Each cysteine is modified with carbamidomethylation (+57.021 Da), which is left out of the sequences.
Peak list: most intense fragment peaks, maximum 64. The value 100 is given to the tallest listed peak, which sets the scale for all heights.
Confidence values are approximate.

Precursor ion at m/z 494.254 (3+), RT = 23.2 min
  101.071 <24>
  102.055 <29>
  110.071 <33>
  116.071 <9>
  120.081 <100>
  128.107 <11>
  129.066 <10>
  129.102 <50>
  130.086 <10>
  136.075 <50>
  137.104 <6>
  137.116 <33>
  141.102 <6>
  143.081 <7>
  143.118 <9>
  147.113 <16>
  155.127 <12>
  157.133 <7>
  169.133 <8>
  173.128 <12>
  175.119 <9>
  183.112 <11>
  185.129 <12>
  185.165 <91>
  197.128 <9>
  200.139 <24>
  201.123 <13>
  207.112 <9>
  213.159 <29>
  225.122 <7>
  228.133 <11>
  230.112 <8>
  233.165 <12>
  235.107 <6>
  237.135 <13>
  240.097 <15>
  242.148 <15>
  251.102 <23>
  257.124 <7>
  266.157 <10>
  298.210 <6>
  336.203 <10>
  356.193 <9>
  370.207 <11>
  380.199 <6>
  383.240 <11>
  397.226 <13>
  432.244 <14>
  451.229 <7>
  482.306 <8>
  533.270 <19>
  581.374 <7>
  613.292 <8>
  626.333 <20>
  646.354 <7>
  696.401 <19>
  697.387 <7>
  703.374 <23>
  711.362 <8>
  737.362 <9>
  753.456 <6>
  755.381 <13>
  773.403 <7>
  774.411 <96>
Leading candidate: NLQQELETQNQK(+8) - 90%
Modified residues: a heavy SILAC label on K12
Intensity explained: 20%
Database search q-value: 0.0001
Source protein: Kinesin-like protein KIF23 (KIF23, Q02241)
Organism: Homo sapiens
Neutral mass: 1479.740 Da
Annotation:
| m/z | ion |
|---|---|
| 101.071 | immonium Q |
| 102.055 | immonium E |
| 137.116 | y1-H2O |
| 155.127 | y1 |
| 200.139 | a2 |
| 228.133 | b2 |
| 266.157 | y2-NH3 |
| 356.193 | b3 |
| 380.199 | y3-NH3 |
| 397.226 | y3 |
| 613.292 | b5 |
| 626.333 | y5 |
| 737.362 | y6-H2O |
| 755.381 | y6 |

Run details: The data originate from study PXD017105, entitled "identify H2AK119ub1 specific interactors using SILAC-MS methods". Sample species: Homo sapiens. Proteins were cut into peptides with trypsin. Measured on Q Exactive (HCD).